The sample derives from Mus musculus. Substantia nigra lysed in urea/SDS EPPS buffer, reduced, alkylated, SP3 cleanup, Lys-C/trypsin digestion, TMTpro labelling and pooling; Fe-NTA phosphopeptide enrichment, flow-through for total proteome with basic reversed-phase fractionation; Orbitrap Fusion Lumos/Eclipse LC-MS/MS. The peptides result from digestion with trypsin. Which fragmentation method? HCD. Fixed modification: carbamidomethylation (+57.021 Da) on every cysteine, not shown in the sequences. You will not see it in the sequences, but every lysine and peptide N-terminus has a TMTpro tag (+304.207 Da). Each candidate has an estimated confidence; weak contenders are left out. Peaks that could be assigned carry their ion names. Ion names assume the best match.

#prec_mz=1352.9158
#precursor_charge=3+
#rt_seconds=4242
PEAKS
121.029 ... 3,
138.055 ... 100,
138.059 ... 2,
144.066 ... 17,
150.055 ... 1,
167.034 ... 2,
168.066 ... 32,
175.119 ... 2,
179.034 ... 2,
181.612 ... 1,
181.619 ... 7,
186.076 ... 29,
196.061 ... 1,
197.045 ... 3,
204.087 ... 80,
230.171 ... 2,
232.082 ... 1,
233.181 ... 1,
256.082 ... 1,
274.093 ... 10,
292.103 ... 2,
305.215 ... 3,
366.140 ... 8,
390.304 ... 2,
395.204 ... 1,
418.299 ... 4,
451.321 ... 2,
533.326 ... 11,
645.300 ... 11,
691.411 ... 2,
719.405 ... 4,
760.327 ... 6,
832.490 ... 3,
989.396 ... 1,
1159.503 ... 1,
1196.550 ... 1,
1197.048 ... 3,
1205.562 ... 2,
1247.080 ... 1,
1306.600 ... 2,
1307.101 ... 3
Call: no confident match